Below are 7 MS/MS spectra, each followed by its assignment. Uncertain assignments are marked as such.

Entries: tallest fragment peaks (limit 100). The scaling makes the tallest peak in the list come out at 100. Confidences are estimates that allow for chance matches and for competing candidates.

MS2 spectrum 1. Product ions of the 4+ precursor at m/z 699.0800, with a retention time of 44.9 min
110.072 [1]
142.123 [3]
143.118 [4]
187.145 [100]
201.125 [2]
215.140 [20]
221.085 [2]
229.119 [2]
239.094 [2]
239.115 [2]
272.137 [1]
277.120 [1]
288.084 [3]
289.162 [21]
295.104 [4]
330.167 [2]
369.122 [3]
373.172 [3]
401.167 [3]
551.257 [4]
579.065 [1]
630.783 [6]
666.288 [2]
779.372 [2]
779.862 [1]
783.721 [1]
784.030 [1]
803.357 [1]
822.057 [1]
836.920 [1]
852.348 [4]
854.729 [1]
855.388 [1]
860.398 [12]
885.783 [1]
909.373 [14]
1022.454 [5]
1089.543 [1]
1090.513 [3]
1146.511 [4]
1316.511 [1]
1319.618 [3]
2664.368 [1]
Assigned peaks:
| m/z | ion |
|---|---|
| 110.07 | imm(H) |
| 187.15 | a2 |
| 201.13 | int(ID-CO) |
| 215.14 | b2 |
| 229.12 | int(ID) |
| 239.12 | int(TH) |
| 272.14 | y2-NH3 |
| 277.12 | int(FE) |
| 288.08 | int(DDG) |
| 289.16 | y2 |
| 330.17 | b3 |
| 401.17 | int(IDDG) |
| 551.26 | y4 |
| 630.78 | y11^2+ |
| 666.29 | y5 |
| 783.72 | y22^3+ |
| 822.06 | y23^3+ |
| 852.35 | y7 |
| 860.40 | y24^3+ |
| 909.37 | y8 |
| 1022.45 | y9 |
Rank 1: TIDDGIFEVKATAGDTHLGGEDFDNR
Confidence in the match: 90%

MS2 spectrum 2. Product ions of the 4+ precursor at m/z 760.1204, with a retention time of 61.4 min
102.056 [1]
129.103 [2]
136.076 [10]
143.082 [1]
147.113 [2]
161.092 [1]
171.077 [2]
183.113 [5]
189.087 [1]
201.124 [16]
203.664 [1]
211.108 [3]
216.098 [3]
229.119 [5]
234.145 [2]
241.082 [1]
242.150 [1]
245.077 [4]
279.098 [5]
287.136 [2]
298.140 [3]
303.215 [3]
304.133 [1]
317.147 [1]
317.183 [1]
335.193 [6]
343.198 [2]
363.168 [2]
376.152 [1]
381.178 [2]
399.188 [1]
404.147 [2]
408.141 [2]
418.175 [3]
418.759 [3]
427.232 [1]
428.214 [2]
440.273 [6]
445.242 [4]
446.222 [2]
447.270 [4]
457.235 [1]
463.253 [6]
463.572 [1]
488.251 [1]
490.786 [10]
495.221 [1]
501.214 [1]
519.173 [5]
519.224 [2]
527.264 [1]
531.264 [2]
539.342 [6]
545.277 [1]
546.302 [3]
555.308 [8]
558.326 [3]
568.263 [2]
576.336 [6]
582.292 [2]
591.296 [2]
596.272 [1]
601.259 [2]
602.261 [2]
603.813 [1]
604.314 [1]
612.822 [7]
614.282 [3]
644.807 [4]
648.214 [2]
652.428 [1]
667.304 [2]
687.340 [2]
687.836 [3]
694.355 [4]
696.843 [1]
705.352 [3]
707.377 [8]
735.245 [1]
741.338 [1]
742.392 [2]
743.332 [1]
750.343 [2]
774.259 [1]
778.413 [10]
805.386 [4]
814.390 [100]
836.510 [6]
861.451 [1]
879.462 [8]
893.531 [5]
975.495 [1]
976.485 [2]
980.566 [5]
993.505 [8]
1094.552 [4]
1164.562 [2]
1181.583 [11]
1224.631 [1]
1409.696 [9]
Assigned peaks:
| m/z | ion |
|---|---|
| 102.06 | imm(E) |
| 129.10 | y1-H2O |
| 136.08 | imm(Y) |
| 147.11 | y1 |
| 161.09 | int(ST-CO) |
| 171.08 | int(ST-H2O) |
| 183.11 | b2-H2O |
| 189.09 | int(ST) |
| 201.12 | b2 |
| 245.08 | int(DE) |
| 279.10 | int(YD) |
| 303.22 | y2 |
| 408.14 | int(EYD) |
| 418.76 | y7^2+ |
| 440.27 | y3 |
| 447.27 | y8^2+ |
| 490.79 | y9^2+ |
| 539.34 | y4 |
| 546.30 | y10-H2O^2+ |
| 555.31 | y10^2+ |
| 603.81 | y11-H2O^2+ |
| 604.31 | y11-NH3^2+ |
| 612.82 | y11^2+ |
| 652.43 | y5 |
| 694.36 | y12^2+ |
| 705.35 | b6 |
| 814.39 | y14-NH3^2+ |
| 836.51 | y7 |
| 893.53 | y8 |
| 980.57 | y9 |
| 1224.63 | y11 |
Rank 1: LSTFQQMWISK(+43.01)QEYDESGPSIVHRK
Confidence in the match: 60%
Alternative assignments: (+43.01)-LSTFQQMWISKQEYDESGPSIVHRK (30%)

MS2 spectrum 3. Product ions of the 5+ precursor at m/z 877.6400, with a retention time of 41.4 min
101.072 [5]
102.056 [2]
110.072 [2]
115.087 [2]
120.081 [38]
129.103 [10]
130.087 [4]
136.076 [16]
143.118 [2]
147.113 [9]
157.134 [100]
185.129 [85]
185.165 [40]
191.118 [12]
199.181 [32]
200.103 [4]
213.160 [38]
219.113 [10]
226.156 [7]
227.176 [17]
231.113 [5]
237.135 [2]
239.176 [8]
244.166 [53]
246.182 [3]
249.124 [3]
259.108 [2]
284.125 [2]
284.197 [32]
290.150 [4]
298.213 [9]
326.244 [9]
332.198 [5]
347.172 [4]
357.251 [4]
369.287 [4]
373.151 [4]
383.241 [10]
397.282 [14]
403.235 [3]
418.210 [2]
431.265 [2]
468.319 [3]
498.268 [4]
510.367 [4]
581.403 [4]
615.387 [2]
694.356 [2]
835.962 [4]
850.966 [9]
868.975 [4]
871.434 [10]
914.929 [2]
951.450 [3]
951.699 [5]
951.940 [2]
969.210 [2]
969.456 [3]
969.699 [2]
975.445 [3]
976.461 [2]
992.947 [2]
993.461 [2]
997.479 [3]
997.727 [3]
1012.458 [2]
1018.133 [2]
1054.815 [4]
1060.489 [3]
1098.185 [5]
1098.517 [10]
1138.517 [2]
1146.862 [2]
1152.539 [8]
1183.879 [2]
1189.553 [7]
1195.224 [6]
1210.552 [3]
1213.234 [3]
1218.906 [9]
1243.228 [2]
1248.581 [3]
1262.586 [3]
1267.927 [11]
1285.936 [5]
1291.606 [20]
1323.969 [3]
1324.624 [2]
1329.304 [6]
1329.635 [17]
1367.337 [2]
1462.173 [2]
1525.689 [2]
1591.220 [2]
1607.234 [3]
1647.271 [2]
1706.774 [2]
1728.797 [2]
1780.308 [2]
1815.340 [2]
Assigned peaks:
| m/z | ion |
|---|---|
| 101.07 | imm(Q) |
| 102.06 | imm(E) |
| 110.07 | imm(H) |
| 120.08 | imm(F) |
| 136.08 | imm(Y) |
| 157.13 | a2 |
| 185.13 | b2 |
| 284.20 | b3 |
| 290.15 | int(AFA) |
| 298.21 | int(LIA) |
| 326.24 | int(LVL) |
| 332.20 | int(IAF) |
| 347.17 | int(FAQ) |
| 369.29 | a4 |
| 397.28 | b4 |
| 403.24 | int(IAFA) |
| 418.21 | int(AFAQ) |
| 510.37 | b5 |
| 581.40 | b6 |
| 975.45 | y25^3+ |
| 1018.13 | y26^3+ |
| 1098.52 | y28^3+ |
| 1329.64 | y34^3+ |
| 1367.34 | y35^3+ |
| 1647.27 | y28^2+ |
| 1728.80 | y29^2+ |
Rank 1: ALVLIAFAQYLQQC(+57.02)PFEDHVKLVNEVTEFAKTC(+57.02)VADES with an M+1 precursor
Confidence in the match: 15%
Alternative assignments: ALVLIAFAQ(+0.98)YLQQC(+57.02)PFEDHVKLVNEVTEFAKTC(+57.02)VADES (15%); ALVLIAFAQYLQQC(+57.02)PFEDHVKLVN(+0.98)EVTEFAKTC(+57.02)VADES (10%); ALVLIAFAQYLQ(+0.98)QC(+57.02)PFEDHVKLVNEVTEFAKTC(+57.02)VADES (10%)

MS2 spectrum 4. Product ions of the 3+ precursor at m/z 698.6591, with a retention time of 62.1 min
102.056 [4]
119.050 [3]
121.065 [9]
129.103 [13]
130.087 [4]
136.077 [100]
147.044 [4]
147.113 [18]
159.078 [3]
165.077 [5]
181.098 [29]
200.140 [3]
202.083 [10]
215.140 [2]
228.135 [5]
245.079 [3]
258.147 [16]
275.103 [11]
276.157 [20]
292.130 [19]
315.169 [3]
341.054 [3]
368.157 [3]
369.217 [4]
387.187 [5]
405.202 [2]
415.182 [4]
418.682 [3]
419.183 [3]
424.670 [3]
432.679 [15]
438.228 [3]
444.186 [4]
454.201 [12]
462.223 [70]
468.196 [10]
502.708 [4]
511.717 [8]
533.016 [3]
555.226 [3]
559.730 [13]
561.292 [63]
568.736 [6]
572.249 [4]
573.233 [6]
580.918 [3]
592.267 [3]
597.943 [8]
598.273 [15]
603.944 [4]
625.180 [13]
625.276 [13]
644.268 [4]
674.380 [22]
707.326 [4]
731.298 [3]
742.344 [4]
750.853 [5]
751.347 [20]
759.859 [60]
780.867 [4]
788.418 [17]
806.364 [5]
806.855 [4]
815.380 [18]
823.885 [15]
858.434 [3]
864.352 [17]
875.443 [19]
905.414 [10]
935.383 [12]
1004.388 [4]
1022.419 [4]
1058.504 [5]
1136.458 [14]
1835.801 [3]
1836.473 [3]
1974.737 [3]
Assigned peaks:
| m/z | ion |
|---|---|
| 102.06 | imm(E) |
| 129.10 | y1-H2O |
| 130.09 | y1-NH3 |
| 136.08 | imm(Y) |
| 147.11 | y1 |
| 159.08 | int(AS) |
| 200.14 | int(NL-CO) |
| 202.08 | int(SN) |
| 228.14 | int(NL) |
| 245.08 | int(DE) |
| 258.15 | y2-H2O |
| 276.16 | y2 |
| 292.13 | int(YQ) |
| 315.17 | int(SNL) |
| 387.19 | y3-H2O |
| 405.20 | y3 |
| 415.18 | int(VGEE) |
| 438.23 | y8^2+ |
| 444.19 | int(GRDD) |
| 462.22 | y4 |
| 561.29 | y5 |
| 674.38 | y6 |
| 750.85 | y14-H2O^2+ |
| 751.35 | y14-NH3^2+ |
| 759.86 | y14^2+ |
| 788.42 | y7 |
| 815.38 | y15-NH3^2+ |
| 823.89 | y15^2+ |
| 858.43 | y8-NH3 |
| 875.44 | y8 |
| 905.41 | y16^2+ |
| 1058.50 | y10-NH3 |
Rank 1: (+42.01)-NKYQGRDDEASNLVGEEK
Confidence in the match: 90%

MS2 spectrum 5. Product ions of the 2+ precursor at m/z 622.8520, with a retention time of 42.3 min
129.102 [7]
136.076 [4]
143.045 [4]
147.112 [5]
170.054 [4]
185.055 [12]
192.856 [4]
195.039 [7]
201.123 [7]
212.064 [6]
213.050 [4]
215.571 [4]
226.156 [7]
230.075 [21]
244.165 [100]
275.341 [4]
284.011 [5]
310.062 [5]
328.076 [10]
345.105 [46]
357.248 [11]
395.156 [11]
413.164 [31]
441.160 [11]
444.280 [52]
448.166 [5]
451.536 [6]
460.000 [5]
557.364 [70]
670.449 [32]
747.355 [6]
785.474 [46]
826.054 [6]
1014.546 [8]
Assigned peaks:
| m/z | ion |
|---|---|
| 129.10 | y1-H2O |
| 147.11 | y1 |
| 201.12 | int(IS) |
| 226.16 | y2-H2O |
| 244.17 | y2 |
| 357.25 | y3 |
| 444.28 | y4 |
| 557.36 | y5 |
| 670.45 | y6 |
| 785.47 | y7 |
Rank 1: (+43.01)-KKC(+57.02)DLISIPK
Confidence in the match: 99%

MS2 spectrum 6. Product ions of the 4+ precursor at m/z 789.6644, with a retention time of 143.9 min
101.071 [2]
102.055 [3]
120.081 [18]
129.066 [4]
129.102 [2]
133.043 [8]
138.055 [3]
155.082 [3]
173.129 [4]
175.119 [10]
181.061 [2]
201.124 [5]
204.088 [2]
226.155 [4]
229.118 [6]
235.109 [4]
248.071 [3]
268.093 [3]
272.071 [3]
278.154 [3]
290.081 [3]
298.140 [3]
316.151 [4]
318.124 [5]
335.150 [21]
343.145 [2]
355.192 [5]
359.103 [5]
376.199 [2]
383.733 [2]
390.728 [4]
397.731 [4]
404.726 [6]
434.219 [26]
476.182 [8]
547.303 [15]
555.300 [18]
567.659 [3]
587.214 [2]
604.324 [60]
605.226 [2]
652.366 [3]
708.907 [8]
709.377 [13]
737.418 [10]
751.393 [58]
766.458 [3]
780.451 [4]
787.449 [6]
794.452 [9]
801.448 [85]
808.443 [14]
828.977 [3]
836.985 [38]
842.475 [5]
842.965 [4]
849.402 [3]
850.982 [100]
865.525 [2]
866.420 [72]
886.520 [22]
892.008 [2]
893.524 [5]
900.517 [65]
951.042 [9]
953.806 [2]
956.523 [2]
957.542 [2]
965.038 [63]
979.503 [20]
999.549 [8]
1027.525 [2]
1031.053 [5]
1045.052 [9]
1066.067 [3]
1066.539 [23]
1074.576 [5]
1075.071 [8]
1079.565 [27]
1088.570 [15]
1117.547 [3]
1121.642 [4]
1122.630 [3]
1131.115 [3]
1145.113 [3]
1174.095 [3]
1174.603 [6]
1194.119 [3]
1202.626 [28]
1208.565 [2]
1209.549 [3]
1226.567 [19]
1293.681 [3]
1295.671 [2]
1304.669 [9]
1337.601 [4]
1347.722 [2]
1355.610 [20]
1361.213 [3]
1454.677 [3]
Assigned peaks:
| m/z | ion |
|---|---|
| 101.07 | imm(Q) |
| 102.06 | imm(E) |
| 120.08 | imm(F) |
| 133.04 | imm(C(cam)) |
| 155.08 | int(PG) |
| 173.13 | int(SL-CO) |
| 175.12 | y1 |
| 201.12 | int(SL) |
| 229.12 | int(VE) |
| 248.07 | int(C(+57.02)S) |
| 272.07 | int(EC(+57.02)-H2O) |
| 278.15 | b5^2+ |
| 290.08 | int(EC(+57.02)) |
| 298.14 | int(SLD-H2O) |
| 316.15 | int(SLD) |
| 318.12 | y2-NH3 |
| 335.15 | y2 |
| 355.19 | b7^2+ |
| 376.20 | y6^2+ |
| 404.73 | b8^2+ |
| 434.22 | y3 |
| 476.18 | int(VEC(+57.02)S) |
| 547.30 | y4 |
| 555.30 | b5 |
| 567.66 | b16^3+ |
| 604.32 | y5 |
| 652.37 | b12^2+ |
| 708.91 | b13^2+ |
| 709.38 | b7 |
| 737.42 | b14^2+ |
| 751.39 | y6 |
| 780.45 | a8 |
| 801.45 | b15^2+ |
| 808.44 | b8 |
| 842.48 | b16-NH3^2+ |
| 850.98 | b16^2+ |
| 866.42 | y7 |
| 892.01 | b17-NH3^2+ |
| 900.52 | b17^2+ |
| 956.52 | b18-NH3^2+ |
| 965.04 | b18^2+ |
| 979.50 | y8 |
| 1045.05 | b19^2+ |
| 1066.54 | y9 |
| 1079.57 | b20-H2O^2+ |
| 1088.57 | b20^2+ |
| 1145.11 | b21^2+ |
| 1174.10 | y20^2+ |
| 1174.60 | y20^2+ iso1 |
| 1194.12 | b22-NH3^2+ |
| 1202.63 | b22^2+ |
| 1208.57 | y10-H2O |
| 1209.55 | y10-NH3 |
| 1226.57 | y10 |
| 1295.67 | b24-H2O^2+ |
| 1304.67 | b24^2+ |
| 1337.60 | y11-H2O |
| 1355.61 | y11 |
| 1361.21 | b25^2+ |
| 1454.68 | y12 |
Rank 1: RAQAQPGVPLRELGQVVEC(+57.02)SLDFGLVC(+57.02)R with an M+1 precursor
Confidence in the match: 90%

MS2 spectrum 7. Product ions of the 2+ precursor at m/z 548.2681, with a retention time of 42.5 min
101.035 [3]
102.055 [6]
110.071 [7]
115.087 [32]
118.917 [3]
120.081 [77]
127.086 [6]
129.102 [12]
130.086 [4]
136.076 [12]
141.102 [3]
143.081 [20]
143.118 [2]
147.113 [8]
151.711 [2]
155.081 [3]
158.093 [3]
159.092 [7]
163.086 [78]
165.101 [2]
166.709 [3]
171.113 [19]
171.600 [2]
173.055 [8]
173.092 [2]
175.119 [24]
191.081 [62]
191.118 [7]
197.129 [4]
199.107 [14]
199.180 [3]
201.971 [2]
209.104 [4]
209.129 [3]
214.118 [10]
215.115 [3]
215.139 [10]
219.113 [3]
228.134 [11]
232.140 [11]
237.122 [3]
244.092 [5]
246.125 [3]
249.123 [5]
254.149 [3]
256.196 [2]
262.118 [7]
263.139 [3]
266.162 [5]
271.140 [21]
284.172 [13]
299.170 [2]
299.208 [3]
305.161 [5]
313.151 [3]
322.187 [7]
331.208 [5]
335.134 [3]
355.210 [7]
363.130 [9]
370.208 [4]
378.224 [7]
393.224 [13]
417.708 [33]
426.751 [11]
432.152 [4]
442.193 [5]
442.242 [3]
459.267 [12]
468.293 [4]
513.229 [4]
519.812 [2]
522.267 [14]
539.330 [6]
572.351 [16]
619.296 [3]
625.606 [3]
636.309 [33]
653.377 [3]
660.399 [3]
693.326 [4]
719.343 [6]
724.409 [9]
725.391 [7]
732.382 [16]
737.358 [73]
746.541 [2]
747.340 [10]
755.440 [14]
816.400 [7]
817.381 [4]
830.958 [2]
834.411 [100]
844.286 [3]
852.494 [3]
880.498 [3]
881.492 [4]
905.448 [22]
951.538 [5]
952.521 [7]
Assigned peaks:
| m/z | ion |
|---|---|
| 102.06 | imm(E) |
| 120.08 | imm(F) |
| 158.09 | y1-NH3 |
| 163.09 | a1 |
| 171.11 | int(PT-CO) |
| 175.12 | y1 |
| 191.08 | b1 |
| 191.12 | int(AF-CO) |
| 199.11 | int(PT) |
| 219.11 | int(AF) |
| 244.09 | int(NE) |
| 262.12 | b2 |
| 305.16 | y2-NH3 |
| 313.15 | int(PTN) |
| 322.19 | y2 |
| 393.22 | y3 |
| 417.71 | y7^2+ |
| 442.19 | int(PTNE) |
| 513.23 | int(PTNEA) |
| 522.27 | y4 |
| 636.31 | y5 |
| 719.34 | y6-H2O |
| 737.36 | y6 |
| 816.40 | y7-H2O |
| 817.38 | y7-NH3 |
| 834.41 | y7 |
| 905.45 | y8 |
Rank 1: (+43.01)-FAPTNEAFR
Confidence in the match: 99%

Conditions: Sample: Homo sapiens. The peptide ions were fragmented by HCD.